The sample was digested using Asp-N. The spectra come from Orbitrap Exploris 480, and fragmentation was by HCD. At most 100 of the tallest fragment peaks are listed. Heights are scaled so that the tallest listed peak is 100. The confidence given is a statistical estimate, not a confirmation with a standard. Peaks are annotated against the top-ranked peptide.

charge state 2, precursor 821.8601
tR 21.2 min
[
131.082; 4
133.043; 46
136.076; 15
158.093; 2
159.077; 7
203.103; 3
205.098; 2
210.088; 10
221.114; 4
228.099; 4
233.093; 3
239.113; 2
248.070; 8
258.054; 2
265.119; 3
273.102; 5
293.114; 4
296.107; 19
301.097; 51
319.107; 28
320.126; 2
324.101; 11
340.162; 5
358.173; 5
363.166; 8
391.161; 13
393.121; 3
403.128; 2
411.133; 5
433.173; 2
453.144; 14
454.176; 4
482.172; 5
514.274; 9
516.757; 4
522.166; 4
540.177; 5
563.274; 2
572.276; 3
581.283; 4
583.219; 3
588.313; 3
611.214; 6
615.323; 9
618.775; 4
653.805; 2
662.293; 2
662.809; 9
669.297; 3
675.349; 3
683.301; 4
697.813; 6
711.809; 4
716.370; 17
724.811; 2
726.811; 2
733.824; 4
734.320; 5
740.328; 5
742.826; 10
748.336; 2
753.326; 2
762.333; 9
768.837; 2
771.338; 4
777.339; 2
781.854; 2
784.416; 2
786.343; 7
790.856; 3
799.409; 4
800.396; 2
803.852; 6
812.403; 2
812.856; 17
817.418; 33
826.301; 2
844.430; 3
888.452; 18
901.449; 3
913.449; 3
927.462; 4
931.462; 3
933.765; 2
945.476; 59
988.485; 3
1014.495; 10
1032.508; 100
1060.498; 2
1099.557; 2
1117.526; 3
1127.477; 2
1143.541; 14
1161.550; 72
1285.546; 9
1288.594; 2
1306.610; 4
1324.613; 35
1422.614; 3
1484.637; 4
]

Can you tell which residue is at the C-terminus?
T (threonine).

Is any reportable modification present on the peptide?
Yes. Modification entry: carbamidomethylation on C3.

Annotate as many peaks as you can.
221.114  y2+
358.173  y3+
514.274  y4+
615.323  y5+
716.370  y6+
817.418  y7+
888.452  y8+
945.476  y9+
1032.508  y10+
516.757  y10++
1161.550  y11+
581.283  y11++
1324.613  y12+
662.809  y12++
1484.637  y13+
742.826  y13++
786.343  y14++
159.077  b2+
319.107  b3+
482.172  b4+
611.214  b5+
826.301  b8+
1285.546  b12+
1422.614  b13+
711.809  b13++
762.333  b14++
203.103  y2-H2O+
340.162  y3-H2O+
799.409  y7-H2O+
800.396  y7-NH3+
927.462  y9-H2O+
1014.495  y10-H2O+
1143.541  y11-H2O+
572.276  y11-H2O++
1306.610  y12-H2O+
653.805  y12-H2O++
733.824  y13-H2O++
734.320  y13-NH3++
777.339  y14-H2O++
301.097  b3-H2O+
753.326  b14-H2O++
131.082  a2+
454.176  a4+
583.219  a5+
812.856  p-H2O++
239.113  internal HT
248.070  internal SC[Carbamidomethyl]
265.119  internal YE-CO
293.114  internal YE
296.107  internal C[Carbamidomethyl]Y-CO
324.101  internal C[Carbamidomethyl]Y
393.121  internal SC[Carbamidomethyl]Y-H2O
411.133  internal SC[Carbamidomethyl]Y
453.144  internal C[Carbamidomethyl]YE
540.177  internal SC[Carbamidomethyl]YE
133.043  imm(C(cam))
136.076  imm(Y)

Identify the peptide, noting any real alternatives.
ASC[Carbamidomethyl]YESGATTTRHTT
Match confidence: 0.99
Other contenders: none in contention

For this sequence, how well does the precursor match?
Using the theoretical m/z of 821.8599, one obtains an error of +0.2 ppm.

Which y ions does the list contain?
y2, y3, y4, y5, y6, y7, y8, y9, y10, y11, y12, y13 and y14.

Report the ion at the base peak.
What appears at m/z 1032.508 is y10+, namely the last 10 residues (SGATTTRHTT), charge 1+.